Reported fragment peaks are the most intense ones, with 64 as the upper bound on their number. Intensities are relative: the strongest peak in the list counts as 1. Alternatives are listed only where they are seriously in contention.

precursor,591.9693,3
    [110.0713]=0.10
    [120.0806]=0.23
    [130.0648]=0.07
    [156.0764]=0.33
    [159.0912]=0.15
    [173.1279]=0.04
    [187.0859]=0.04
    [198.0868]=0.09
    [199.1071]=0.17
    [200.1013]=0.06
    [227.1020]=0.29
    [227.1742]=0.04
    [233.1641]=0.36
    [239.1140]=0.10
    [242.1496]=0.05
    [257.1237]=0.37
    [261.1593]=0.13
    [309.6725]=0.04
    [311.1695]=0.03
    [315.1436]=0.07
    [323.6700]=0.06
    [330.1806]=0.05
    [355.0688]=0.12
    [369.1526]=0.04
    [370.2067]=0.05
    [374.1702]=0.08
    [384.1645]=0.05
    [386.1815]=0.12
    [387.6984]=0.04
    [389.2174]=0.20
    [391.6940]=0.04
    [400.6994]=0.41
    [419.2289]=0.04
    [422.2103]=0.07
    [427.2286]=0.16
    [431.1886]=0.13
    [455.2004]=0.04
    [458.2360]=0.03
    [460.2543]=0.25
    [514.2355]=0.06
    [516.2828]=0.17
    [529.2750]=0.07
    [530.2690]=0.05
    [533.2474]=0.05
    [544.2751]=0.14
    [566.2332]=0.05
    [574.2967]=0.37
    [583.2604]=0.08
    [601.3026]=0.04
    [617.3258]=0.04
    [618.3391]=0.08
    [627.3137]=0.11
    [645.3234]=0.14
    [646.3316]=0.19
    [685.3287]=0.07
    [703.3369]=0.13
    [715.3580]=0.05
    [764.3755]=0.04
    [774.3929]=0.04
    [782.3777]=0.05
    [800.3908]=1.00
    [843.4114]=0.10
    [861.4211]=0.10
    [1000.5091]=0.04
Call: FIQAWQSLPEFGITH
Probability: 99%
Mods: none
Formula: C85H120N20O22
Precursor error: -1.4 ppm
Share of listed intensity explained: 80%
Protein: Fermitin family homolog 2 (FERMT2, Q96AC1)
Protein's organism: Homo sapiens
Observed mass: 1772.886 Da
Order not fixed by the main ion series: F1-I2
Annotated peaks: 800.3908 = y7, 400.6994 = y7^2, 257.1237 = y2, 574.2967 = y5, 233.1641 = a2, 156.0764 = y1, 227.1020 = int(PE), 460.2543 = b4, 120.0806 = F immonium, 389.2174 = b3, 646.3316 = b5, 199.1071 = int(PE-CO), 427.2286 = y4, 159.0912 = W immonium, 645.3234 = int(PEFGIT), 544.2751 = int(PEFGI), 261.1593 = b2, 431.1886 = int(PEFG), 703.3369 = y6, 386.1815 = int(QAW), 843.4114 = b7-H2O, 861.4211 = b7, 239.1140 = y2-H2O, 110.0713 = H immonium, 618.3391 = a5, 374.1702 = int(PEF), 315.1436 = int(WQ), 685.3287 = y6-H2O, 200.1013 = int(QA), 514.2355 = int(QAWQ), 782.3777 = y7-H2O, 370.2067 = y3, 242.1496 = int(IQ), 774.3929 = b6, 1000.5091 = y9, 419.2289 = int(FGIT), 391.6940 = y7-H2O^2

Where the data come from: Material from Homo sapiens was analysed. Fragmentation technique: HCD.